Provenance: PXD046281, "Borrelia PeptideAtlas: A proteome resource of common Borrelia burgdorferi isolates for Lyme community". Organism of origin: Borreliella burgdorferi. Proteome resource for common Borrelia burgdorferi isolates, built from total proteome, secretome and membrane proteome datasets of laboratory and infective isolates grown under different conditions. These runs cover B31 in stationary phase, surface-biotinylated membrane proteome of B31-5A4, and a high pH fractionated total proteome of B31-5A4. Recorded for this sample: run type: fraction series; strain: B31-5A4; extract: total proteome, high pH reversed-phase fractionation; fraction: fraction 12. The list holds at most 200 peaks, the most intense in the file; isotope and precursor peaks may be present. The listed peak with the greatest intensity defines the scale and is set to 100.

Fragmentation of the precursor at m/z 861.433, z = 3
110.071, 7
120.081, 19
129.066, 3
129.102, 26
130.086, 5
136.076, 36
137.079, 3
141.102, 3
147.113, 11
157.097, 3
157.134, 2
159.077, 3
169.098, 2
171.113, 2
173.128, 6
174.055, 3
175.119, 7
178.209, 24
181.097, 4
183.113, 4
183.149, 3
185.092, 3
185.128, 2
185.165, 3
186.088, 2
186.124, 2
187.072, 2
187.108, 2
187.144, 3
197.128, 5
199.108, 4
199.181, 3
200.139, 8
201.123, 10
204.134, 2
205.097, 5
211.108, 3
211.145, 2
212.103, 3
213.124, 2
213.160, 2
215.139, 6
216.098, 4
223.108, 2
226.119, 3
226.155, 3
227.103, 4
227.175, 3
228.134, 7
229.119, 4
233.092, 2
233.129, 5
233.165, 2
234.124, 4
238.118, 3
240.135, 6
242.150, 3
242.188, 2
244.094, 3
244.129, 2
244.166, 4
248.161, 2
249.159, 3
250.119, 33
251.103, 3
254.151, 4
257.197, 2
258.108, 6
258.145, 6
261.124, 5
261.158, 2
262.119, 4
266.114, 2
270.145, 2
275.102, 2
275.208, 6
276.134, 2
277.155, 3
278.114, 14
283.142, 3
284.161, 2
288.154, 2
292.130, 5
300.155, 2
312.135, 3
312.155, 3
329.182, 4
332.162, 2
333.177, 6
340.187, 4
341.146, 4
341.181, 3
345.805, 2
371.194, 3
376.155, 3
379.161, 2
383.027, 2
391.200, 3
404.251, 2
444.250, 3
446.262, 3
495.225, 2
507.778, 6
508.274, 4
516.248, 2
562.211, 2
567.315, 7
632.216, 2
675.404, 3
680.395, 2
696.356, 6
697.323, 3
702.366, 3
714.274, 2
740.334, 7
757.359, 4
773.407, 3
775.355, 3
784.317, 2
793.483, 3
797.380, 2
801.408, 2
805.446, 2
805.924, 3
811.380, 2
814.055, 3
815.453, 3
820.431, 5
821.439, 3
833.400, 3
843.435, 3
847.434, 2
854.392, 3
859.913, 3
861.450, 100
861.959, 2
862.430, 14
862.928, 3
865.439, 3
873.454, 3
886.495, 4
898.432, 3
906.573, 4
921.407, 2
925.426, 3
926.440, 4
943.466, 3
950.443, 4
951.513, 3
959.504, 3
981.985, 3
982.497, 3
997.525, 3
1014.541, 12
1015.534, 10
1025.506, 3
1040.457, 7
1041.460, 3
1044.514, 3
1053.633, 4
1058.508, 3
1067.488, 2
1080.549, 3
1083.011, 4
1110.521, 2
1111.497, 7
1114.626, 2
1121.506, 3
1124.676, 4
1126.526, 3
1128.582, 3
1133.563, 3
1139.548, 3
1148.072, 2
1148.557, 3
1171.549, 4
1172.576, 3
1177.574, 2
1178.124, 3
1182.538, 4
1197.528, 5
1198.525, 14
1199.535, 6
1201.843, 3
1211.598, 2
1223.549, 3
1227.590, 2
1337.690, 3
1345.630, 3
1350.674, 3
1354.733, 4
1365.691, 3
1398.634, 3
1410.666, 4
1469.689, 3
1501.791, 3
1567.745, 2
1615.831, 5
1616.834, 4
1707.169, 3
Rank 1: ITTKEEIAQVASISAN[Deamidated]NDSYIGEK
Reliability: 0.80
Also possible: ITTKEEIAQVASISANN[Deamidated]DSYIGEK [0.15]
Localization is not certain.
Peak assignments for the first candidate: y1-H2O = 129.102, y1-NH3 = 130.086, imm(Y) = 136.076, imm(Y) iso1 = 137.079, y1 = 147.113, a2 = 187.144, b2-H2O = 197.128, b2 = 215.139, y2-H2O = 258.145, SIS-H2O internal = 270.145, SIS internal = 288.154, IGE internal = 300.155, y3 = 333.177, y4 = 446.262, b9^2 = 507.778, b9^2 iso1 = 508.274, y6 = 696.356, b6 = 702.366, y7 = 811.380, b7 = 815.453, b16-H2O^2 = 820.431, b8 = 886.495, y8 = 925.426, y8 iso1 = 926.440, b9-NH3 = 997.525, b9 = 1014.541, b9 iso1 = 1015.534, y9 = 1040.457, y9 iso1 = 1041.460, y10 = 1111.497, y11 = 1198.525, y11 iso1 = 1199.535, y13 = 1398.634, y14 = 1469.689